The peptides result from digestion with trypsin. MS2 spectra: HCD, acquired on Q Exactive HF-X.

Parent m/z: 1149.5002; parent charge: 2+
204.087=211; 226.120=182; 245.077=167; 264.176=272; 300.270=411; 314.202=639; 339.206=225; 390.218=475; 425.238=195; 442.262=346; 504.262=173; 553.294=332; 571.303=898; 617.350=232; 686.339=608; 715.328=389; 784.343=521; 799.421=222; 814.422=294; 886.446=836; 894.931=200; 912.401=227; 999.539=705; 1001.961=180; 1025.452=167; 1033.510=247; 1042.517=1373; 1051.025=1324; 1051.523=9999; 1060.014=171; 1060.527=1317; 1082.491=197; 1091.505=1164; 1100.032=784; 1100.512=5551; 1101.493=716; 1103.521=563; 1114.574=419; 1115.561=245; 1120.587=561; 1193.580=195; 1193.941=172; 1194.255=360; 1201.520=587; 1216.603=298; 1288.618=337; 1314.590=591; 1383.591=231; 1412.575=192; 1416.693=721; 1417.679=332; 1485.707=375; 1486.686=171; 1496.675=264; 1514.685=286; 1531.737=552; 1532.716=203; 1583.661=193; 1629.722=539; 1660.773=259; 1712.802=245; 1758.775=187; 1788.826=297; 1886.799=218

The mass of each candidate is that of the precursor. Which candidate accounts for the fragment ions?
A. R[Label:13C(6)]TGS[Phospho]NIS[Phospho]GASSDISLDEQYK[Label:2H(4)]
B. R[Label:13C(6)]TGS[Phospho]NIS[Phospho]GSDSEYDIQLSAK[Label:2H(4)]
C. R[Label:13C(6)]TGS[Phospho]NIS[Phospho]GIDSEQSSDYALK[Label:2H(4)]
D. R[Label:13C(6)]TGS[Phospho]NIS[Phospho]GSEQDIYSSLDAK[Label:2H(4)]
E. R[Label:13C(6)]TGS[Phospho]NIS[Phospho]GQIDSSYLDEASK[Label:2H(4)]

R[Label:13C(6)]TGS[Phospho]NIS[Phospho]GASSDISLDEQYK[Label:2H(4)], listed as A. Count the b and y ions that match: 14 for A, 4 for B, 4 for C, 4 for D and 4 for E.

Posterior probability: 95%
Annotation: 245.077 [internal-DE] | 264.176 [b2] | 314.202 [y2] | 390.218 [b4-H3PO4] | 425.238 [y3-NH3] | 442.262 [y3] | 504.262 [b5-H3PO4] | 553.294 [y4-H2O] | 571.303 [y4] | 617.350 [b6-H3PO4] | 686.339 [y5] | 715.328 [b6] | 784.343 [b7-H3PO4] | 799.421 [y6] | 886.446 [y7] | 912.401 [b9-H3PO4] | 999.539 [y8] | 1025.452 [b19-H3PO4²⁺] | 1100.512 [p-H3PO4²⁺] | 1114.574 [y9] | 1201.520 [b12-H3PO4] | 1288.618 [y11] | 1314.590 [b13-H3PO4] | 1412.575 [b13] | 1416.693 [y13] | 1485.707 [y14-H3PO4] | 1514.685 [b15-H3PO4] | 1583.661 [y14] | 1629.722 [b16-H3PO4] | 1712.802 [y16-H3PO4] | 1758.775 [b17-H3PO4] | 1886.799 [b18-H3PO4]